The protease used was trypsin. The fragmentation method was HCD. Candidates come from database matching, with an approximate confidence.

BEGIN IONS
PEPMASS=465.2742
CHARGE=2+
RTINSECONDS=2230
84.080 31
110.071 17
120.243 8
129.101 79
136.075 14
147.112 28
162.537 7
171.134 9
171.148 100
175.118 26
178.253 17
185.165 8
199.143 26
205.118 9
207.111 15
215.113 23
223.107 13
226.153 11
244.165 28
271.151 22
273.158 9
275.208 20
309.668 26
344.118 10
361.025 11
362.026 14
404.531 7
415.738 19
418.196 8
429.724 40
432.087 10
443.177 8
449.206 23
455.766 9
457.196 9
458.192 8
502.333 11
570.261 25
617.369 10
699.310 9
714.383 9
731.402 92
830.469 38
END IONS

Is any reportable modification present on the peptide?
Modifications to report: none.

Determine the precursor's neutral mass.
Applying (m/z − 1.00728) × 2 yields 928.534 Da.

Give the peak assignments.
y1 +K	147.11
y2 +K	275.21
y4 +NI	502.33
y6 +ND	731.40
y7 +V	830.47
y7(2+)	415.74
b2 +VV	199.14
y1-18	129.10
a2	171.15
NDN internal	344.12
immonium K-17	84.08

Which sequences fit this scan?
VVNDNIKK, probability 99%

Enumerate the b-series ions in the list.
b2.

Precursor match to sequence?
The calculated m/z equals 465.2744; accordingly, the error equals -0.4 ppm.

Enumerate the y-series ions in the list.
y1, y2, y4, y6 and y7.